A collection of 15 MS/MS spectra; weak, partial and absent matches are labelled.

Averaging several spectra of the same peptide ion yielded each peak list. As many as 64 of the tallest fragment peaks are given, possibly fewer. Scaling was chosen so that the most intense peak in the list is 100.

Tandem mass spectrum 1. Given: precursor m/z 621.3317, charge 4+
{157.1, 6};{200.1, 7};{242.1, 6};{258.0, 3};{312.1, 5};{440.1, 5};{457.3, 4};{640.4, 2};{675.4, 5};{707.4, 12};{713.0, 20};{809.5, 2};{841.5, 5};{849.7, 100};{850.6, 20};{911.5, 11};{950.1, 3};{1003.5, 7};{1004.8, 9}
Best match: TNLQEAQPLGNGKKAEQWATGLK - 0.60
Peak annotations: 242.1 (y2-H2O); 312.1 (b3-NH3); 440.1 (b4-NH3); 457.3 (b4); 640.4 (b6-NH3); 675.4 (y6); 713.0 (y20-H2O³⁺); 849.7 (y16²⁺); 1003.5 (y9); 1004.8 (y19-H2O²⁺)

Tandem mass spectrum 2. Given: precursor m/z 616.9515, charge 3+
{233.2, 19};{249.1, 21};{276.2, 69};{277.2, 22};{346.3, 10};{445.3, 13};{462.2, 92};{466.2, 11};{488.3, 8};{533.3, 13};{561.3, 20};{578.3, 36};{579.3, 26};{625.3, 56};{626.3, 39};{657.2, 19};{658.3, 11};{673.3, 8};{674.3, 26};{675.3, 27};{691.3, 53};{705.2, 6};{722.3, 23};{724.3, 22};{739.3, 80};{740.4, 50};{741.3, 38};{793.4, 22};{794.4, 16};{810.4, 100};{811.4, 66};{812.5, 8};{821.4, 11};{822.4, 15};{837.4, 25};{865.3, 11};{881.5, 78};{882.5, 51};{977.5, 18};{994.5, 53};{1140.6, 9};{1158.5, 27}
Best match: YDANNIYLAAN[Deamidated]YGETR - 0.95
PTMs: deamidation on N11
Residues whose order the peaks leave open: Y1-N5, Y7-A9, G13-E14, T15-R16
Peak annotations: 276.2 (y2); 346.3 (b6²⁺); 445.3 (y4-NH3); 462.2 (y4); 561.3 (b5-NH3); 578.3 (b5); 625.3 (y5); 673.3 (b6-H2O); 674.3 (b6-NH3); 691.3 (b6); 740.4 (y6); 793.4 (y7-H2O); 811.4 (y7); 812.5 (y7 isotope); 837.4 (b7-NH3); 977.5 (y9-H2O); 1158.5 (y10)

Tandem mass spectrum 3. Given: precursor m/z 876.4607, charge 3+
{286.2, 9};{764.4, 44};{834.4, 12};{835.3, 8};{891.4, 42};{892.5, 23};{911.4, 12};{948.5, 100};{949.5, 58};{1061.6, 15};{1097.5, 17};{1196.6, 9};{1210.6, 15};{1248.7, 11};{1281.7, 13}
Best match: VTGLPAIADDSGLAVDALGGAPGIYSAR - 0.90
PTMs: none
Residues whose order the peaks leave open: V1-G12, V15-A17, A21-R28
Peak annotations: 834.4 (y8); 835.3 (y8 isotope); 891.4 (y9); 892.5 (y9 isotope); 948.5 (y10); 949.5 (y10 isotope); 1061.6 (y11); 1097.5 (b12); 1210.6 (b13); 1281.7 (b14)

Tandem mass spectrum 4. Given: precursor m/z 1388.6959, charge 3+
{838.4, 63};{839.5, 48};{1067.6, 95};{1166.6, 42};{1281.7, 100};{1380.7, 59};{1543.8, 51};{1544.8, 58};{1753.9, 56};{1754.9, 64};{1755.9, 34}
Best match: SNVTEGALVQN[Deamidated]GQATALATVQQLDPIYVDVTQSSNDFLR - 0.50; SN[Deamidated]VTEGALVQNGQATALATVQQLDPIYVDVTQSSNDFLR - 0.10
Peak annotations, assuming the first: 838.4 (y7); 1067.6 (y9); 1166.6 (y10); 1281.7 (y11); 1380.7 (y12); 1543.8 (y13); 1544.8 (y13 isotope); 1753.9 (y15); 1754.9 (y15 isotope)

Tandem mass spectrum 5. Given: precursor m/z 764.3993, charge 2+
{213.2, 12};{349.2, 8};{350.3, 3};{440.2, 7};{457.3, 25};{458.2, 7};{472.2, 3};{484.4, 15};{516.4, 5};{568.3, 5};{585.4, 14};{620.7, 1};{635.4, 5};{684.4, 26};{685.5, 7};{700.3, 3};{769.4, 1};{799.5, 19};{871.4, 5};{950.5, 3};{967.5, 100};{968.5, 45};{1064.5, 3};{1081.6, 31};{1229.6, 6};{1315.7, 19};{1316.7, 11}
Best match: VLSFNPADVQPNAR - 0.99
PTMs: none
Residues whose order the peaks leave open: V1-L2, S3-F4, P6-A7, P11-R14
Peak annotations: 213.2 (b2); 440.2 (y4-NH3); 457.3 (y4); 458.2 (y4 isotope); 484.4 (y9²⁺); 568.3 (y5-NH3); 585.4 (y5); 684.4 (y6); 685.5 (y6 isotope); 799.5 (y7); 950.5 (y9-NH3); 967.5 (y9); 968.5 (y9 isotope); 1064.5 (y10-NH3); 1081.6 (y10); 1315.7 (y12); 1316.7 (y12 isotope)

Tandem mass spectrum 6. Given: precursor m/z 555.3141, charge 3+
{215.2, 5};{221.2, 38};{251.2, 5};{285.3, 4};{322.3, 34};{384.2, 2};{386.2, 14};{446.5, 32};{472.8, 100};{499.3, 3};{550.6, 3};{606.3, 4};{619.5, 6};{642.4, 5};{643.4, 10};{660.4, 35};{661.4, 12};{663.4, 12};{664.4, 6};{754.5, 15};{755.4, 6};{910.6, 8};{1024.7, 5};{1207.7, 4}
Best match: TFHALALHIIQQGSK - 0.90
PTMs: none
Residues whose order the peaks leave open: T1-F2, L5-L7, I10-K15
Peak annotations: 221.2 (a2); 386.2 (b3); 446.5 (b8²⁺); 472.8 (y13³⁺); 642.4 (y6-H2O); 643.4 (y6-NH3); 660.4 (y6); 661.4 (y6 isotope); 754.5 (b7); 910.6 (y8); 1207.7 (y11)

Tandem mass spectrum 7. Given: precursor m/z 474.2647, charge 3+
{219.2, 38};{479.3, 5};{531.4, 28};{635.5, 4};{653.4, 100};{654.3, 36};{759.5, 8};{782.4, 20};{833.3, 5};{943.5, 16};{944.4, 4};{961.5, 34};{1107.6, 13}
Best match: TLVFSDNLDLRK - 0.60
Peak annotations: 531.4 (y4); 759.5 (b7-H2O); 943.5 (y8-NH3); 944.4 (y8-NH3 isotope); 1107.6 (y9)

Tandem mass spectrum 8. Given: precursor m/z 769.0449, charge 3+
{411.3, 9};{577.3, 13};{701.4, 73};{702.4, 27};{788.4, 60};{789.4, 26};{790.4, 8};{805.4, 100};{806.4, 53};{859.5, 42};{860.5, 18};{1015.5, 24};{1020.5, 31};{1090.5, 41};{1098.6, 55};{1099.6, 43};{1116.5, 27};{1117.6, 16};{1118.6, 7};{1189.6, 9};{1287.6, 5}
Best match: YPTQSPMPLTVAC[Carbamidomethyl]ASPELASGK - 0.90
PTMs: carbamidomethylation on C13
Residues whose order the peaks leave open: Y1-S5, P6-M7, P8-L9, A12-C13, P16-K22
Peak annotations: 577.3 (b5); 701.4 (y7); 788.4 (y8); 789.4 (y8 isotope); 805.4 (b7); 806.4 (b7 isotope); 859.5 (y9); 860.5 (y9 isotope); 1015.5 (b9); 1090.5 (y11); 1098.6 (b10-H2O); 1099.6 (b10-H2O isotope); 1116.5 (b10); 1117.6 (b10 isotope); 1189.6 (y12)

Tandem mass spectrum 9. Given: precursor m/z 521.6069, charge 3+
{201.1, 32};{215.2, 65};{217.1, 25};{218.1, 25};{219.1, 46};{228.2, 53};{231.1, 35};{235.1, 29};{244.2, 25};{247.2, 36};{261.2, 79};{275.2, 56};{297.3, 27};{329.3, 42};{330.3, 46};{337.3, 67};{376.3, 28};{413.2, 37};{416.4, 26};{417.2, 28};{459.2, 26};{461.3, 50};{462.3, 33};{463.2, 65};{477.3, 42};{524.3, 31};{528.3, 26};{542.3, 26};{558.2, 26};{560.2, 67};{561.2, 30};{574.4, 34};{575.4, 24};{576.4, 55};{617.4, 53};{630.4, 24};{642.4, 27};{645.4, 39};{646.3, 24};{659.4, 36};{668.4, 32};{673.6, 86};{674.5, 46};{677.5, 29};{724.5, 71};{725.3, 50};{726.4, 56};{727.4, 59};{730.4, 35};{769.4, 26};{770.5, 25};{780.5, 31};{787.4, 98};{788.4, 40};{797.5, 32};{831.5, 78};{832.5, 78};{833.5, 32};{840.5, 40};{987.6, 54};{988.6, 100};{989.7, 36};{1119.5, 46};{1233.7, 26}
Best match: VFTEVTVGGPLSN[Deamidated]NK - 0.90; VFTEVTVGGPLSNN[Deamidated]K - 0.10
PTMs: deamidation on N13
Residues whose order the peaks leave open: V1-F2, T3-E4, V5-V7, G9-L11, N14-K15
Peak annotations, assuming the first: 219.1 (a2); 244.2 (y2-NH3); 247.2 (b2); 261.2 (y2); 376.3 (y3); 417.2 (b8²⁺); 459.2 (b4-H2O); 463.2 (y4); 477.3 (b4); 558.2 (b5-H2O or y5-H2O); 576.4 (y5 or b5); 730.4 (y7); 769.4 (y8-H2O); 787.4 (y8); 788.4 (y8 isotope); 987.6 (y10 or b10)

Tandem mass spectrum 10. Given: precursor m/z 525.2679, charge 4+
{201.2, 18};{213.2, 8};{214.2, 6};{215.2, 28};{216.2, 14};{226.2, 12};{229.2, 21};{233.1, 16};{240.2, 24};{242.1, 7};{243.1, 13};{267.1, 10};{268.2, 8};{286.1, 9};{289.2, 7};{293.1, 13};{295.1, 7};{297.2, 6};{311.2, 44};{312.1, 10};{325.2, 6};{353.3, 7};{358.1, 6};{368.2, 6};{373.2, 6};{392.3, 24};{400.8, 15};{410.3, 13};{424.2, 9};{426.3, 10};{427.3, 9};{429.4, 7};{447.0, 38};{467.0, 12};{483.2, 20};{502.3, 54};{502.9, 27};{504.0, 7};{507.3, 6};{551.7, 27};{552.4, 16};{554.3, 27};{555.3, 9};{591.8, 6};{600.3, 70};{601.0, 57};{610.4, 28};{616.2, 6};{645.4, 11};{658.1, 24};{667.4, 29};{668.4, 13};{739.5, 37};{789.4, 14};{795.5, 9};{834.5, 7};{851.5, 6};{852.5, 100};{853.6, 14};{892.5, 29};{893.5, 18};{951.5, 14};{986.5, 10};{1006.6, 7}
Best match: VEYMLQSQINPQLAGHGGR - 0.99
PTMs: none
Residues whose order the peaks leave open: V1-E2, M4-S7, Q8-I9, G17-R19
Peak annotations: 201.2 (a2); 215.2 (y2-NH3); 229.2 (b2); 242.1 (y5²⁺); 289.2 (y3); 392.3 (b3); 426.3 (y4); 447.0 (y9²⁺); 483.2 (y5); 554.3 (y6); 555.3 (y6 isotope); 667.4 (y7); 668.4 (y7 isotope); 795.5 (y8); 851.5 (b7); 892.5 (y9); 893.5 (y9 isotope); 951.5 (a8); 1006.6 (y10)

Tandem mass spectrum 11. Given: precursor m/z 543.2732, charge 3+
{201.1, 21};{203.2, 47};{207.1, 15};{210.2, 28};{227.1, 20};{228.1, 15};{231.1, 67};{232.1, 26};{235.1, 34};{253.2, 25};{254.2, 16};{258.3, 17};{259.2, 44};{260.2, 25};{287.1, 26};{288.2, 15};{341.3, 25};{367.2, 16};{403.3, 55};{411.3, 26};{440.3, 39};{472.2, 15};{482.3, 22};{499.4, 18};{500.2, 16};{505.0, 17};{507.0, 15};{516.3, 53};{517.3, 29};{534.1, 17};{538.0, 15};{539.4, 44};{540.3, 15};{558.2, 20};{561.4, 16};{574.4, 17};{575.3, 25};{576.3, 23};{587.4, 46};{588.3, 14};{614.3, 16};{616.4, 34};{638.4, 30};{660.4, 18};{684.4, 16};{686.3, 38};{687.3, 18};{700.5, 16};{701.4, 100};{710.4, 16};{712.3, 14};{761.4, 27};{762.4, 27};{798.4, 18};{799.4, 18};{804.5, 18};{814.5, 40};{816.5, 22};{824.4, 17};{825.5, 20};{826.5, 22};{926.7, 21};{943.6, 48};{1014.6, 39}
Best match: YAVGQGPMWVVVNAH - 0.90
PTMs: none
Residues whose order the peaks leave open: Y1-A2, V3-M8, A14-H15
Peak annotations: 207.1 (a2); 227.1 (y2); 235.1 (b2); 341.3 (y3); 440.3 (y4); 539.4 (y5); 540.3 (y5 isotope); 638.4 (y6); 701.4 (b13²⁺); 804.5 (b8); 824.4 (y7)

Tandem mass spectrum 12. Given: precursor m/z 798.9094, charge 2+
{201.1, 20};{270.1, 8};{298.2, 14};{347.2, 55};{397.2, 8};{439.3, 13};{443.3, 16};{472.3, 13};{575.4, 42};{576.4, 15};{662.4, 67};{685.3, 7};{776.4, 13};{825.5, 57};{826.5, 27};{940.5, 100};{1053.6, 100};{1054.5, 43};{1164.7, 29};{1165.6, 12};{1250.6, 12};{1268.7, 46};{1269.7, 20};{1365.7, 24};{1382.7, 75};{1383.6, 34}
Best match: TINSQLDYSLN[Deamidated]SLK - 0.99
PTMs: deamidation on N11
Residues whose order the peaks leave open: T1-I2, S4-Q5, L10-N11, S12-K14
Peak annotations: 347.2 (y3); 575.4 (y5); 576.4 (y5 isotope); 662.4 (y6); 825.5 (y7); 826.5 (y7 isotope); 940.5 (y8); 1053.6 (y9); 1054.5 (y9 isotope); 1164.7 (y10-NH3); 1165.6 (y10-NH3 isotope); 1250.6 (b11); 1268.7 (y11); 1269.7 (y11 isotope); 1365.7 (y12-NH3); 1382.7 (y12); 1383.6 (y12 isotope)

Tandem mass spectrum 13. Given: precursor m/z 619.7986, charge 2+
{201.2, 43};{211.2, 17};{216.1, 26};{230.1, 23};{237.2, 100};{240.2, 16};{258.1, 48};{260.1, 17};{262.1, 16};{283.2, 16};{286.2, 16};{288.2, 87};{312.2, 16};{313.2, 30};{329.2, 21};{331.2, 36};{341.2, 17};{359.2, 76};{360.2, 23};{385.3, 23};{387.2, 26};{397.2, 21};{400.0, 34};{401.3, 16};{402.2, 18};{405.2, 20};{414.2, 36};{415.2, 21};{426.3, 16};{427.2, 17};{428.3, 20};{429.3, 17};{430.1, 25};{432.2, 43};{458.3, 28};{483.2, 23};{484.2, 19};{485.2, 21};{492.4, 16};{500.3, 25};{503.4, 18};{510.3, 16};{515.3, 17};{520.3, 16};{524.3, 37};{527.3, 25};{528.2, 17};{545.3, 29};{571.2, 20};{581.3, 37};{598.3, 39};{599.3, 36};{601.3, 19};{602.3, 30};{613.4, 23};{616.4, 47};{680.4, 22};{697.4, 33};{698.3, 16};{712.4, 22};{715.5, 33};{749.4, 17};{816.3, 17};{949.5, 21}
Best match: TNDTLAVTGEAF - 0.99
PTMs: none
Residues whose order the peaks leave open: T1-N2, T8-E10, A11-F12
Peak annotations: 216.1 (b2); 237.2 (y2); 313.2 (b3-H2O); 331.2 (b3); 405.2 (y4-H2O); 414.2 (b4-H2O); 432.2 (b4); 524.3 (y5); 527.3 (b5-H2O); 545.3 (b5); 598.3 (b6-H2O); 616.4 (b6); 697.4 (b7-H2O); 698.3 (b7-H2O isotope); 715.5 (b7)

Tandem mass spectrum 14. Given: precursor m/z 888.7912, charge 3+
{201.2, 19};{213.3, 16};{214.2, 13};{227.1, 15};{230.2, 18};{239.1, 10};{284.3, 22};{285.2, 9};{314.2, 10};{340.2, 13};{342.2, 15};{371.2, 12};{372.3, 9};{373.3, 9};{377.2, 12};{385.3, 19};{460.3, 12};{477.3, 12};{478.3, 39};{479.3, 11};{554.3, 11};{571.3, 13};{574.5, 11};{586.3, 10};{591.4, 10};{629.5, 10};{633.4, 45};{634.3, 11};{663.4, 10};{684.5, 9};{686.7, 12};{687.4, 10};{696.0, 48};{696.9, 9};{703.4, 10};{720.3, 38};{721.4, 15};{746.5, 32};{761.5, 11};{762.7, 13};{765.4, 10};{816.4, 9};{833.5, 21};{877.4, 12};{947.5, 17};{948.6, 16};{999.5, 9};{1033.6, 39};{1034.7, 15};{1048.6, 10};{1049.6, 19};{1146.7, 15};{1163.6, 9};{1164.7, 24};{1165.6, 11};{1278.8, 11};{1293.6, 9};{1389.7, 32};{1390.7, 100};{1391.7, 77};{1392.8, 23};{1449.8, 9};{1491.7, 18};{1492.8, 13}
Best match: VLYTPEIAEN[Deamidated]QQMISLLSPFQNK - 0.90
PTMs: deamidation on N10
Residues whose order the peaks leave open: V1-L2, Y3-T4, E6-M13, S15-L16, P19-K23
Peak annotations: 213.3 (b2); 477.3 (b4); 574.5 (b5); 633.4 (y5); 634.3 (y5 isotope); 703.4 (b6 or y12²⁺); 720.3 (y6); 721.4 (y6 isotope); 833.5 (y7); 1033.6 (y9); 1034.7 (y9 isotope); 1146.7 (y10)

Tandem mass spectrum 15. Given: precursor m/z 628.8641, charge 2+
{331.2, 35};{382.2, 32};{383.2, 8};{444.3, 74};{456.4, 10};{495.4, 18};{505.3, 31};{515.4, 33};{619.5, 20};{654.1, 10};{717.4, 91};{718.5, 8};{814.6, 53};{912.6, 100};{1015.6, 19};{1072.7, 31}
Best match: ALGANLVLTEGAK - 0.85
PTMs: none
Residues whose order the peaks leave open: A1-L2, A4-L6, V7-L8, T9-K13
Peak annotations: 505.3 (y5); 619.5 (prec-H2O²⁺); 717.4 (y7); 718.5 (y7 isotope); 1015.6 (y10); 1072.7 (y11)

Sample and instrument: organism=Escherichia coli. Fragmented using HCD. Fragments were measured at unit resolution, so match them within 0.5 m/z.